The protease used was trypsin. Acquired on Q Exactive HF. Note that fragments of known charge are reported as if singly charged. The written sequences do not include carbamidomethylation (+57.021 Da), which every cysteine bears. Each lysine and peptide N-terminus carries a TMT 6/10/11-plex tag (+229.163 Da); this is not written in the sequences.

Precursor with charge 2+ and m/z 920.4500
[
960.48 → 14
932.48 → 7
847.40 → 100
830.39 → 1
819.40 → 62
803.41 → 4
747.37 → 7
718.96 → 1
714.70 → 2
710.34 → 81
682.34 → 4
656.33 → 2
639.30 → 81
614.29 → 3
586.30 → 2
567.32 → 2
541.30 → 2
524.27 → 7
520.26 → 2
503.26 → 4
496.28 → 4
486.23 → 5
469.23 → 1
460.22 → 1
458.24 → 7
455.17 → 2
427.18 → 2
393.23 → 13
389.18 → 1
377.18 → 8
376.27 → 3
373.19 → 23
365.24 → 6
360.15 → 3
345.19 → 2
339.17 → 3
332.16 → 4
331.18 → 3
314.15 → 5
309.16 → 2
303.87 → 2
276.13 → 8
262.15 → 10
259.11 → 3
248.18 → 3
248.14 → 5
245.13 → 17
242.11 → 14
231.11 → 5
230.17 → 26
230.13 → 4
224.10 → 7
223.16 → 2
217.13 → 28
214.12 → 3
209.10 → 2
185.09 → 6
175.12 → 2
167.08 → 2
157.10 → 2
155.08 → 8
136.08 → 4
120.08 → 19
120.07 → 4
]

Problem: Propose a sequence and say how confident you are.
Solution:
* YMDAHIPGSPFQFT: 0.99

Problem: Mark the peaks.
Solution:
y_1	120.07
b_1	393.23
b_2	524.27
b_3	639.30
b_4	710.34
b_5	847.40
b_6	960.48
y_3-18	377.18
a_1	365.24
a_2	496.28
a_4	682.34
a_5	819.40
a_6	932.48
int. PG	155.08
int. SP-28	157.10
int. SP-18	167.08
int. SP	185.09
int. AH	209.10
int. PF-28	217.13
int. PGS-18	224.10
int. PGS	242.11
int. PF	245.13
int. FQ-28	248.14
int. FQ	276.13
int. SPF-18	314.15
int. SPF	332.16
int. PGSP	339.17
int. PFQ	373.19
int. GSPF	389.18
int. MDAH	455.17
int. SPFQ	460.22
int. PGSPF	486.23
int. PFQF	520.26
int. PGSPFQ	614.29
Imm-F	120.08
Imm-Y	136.08
cleaved tag	230.17

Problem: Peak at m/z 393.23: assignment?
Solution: The ion b_1 accounts for m/z 393.23: the first residue (Y), charge 1+.